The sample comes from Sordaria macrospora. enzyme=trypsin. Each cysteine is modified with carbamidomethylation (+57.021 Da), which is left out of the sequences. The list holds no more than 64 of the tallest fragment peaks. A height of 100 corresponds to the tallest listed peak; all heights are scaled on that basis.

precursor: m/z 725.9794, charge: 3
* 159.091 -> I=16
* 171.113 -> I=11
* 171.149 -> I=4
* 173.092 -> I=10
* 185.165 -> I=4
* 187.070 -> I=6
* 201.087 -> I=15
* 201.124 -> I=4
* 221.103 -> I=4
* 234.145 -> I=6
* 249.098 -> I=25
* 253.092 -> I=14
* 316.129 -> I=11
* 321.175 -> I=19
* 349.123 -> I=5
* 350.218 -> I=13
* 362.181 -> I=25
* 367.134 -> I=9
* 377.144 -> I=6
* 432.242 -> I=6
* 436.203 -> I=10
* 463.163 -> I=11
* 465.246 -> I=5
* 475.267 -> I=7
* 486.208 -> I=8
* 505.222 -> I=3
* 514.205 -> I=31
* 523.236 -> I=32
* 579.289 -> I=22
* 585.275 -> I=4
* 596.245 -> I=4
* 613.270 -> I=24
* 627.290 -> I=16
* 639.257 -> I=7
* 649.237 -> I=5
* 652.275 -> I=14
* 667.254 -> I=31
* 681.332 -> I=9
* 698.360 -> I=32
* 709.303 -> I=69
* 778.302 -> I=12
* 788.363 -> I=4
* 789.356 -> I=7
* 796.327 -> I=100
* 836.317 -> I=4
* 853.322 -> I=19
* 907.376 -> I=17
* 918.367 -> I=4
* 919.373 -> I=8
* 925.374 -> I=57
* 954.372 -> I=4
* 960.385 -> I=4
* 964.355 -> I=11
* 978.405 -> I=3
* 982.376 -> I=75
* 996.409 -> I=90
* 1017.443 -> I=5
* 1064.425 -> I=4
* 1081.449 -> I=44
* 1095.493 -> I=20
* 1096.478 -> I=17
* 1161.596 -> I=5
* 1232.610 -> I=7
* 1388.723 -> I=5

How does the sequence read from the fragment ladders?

A precursor at m/z 725.9794 with charge 3+ means a neutral mass of 2174.916 Da.

y ions, from the C-terminus, starting at water plus a proton (19.018):
y2 234.145: +215.127 = a mass that would fit K + S
y3 321.175: +87.030 = S
y4 436.203: +115.028 = D
y5 523.236: +87.033 = S
y6 652.275: +129.039 = E
y7 709.303: +57.028 = G
y8 796.327: +87.024 = S
y9 925.374: +129.047 = E
y10 996.409: +71.035 = A
y11 1095.493: +99.084 = V
How far from the last y ion to MH+? 1080.43 = residues not identified by this step

From a start of one proton (1.007), the b ions read from the N-terminal end:
b2 316.129: +315.122 = a mass that would fit E + W
b3 463.163: +147.034 = M(+15.99)
b5 667.254: +204.091 = a mass that would fit F + G
b6 853.322: +186.068 = W
b7 982.376: +129.054 = E
b8 1081.449: +99.073 = V

Sequence with mass gaps: {315.122}M(ox){204.091}WEVVAESGESDS{215.127}.

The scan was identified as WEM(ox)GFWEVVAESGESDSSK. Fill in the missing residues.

The gap of 315.122 is WE, calculated 315.122.
The gap of 204.091 is GF, calculated 204.090.
The gap of 215.127 is SK, calculated 215.127.
Total: 2174.910 Da calculated, 2174.916 Da from the precursor.

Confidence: high
What each peak is: [(234.145, "y2"), (321.175, "y3"), (436.203, "y4"), (523.236, "y5"), (652.275, "y6"), (709.303, "y7"), (796.327, "y8"), (925.374, "y9"), (996.409, "y10"), (1095.493, "y11"), (316.129, "b2"), (463.163, "b3"), (667.254, "b5"), (853.322, "b6"), (982.376, "b7"), (1081.449, "b8"), (505.222, "y5-H2O"), (978.405, "y10-H2O"), (649.237, "b5-H2O"), (964.355, "b7-H2O"), (1017.443, "b8-CH4SO"), (639.257, "a5"), (171.113, "int. VA"), (173.092, "int. AE-CO"), (187.070, "int. GE"), (201.087, "int. AE"), (159.091, "immonium W")]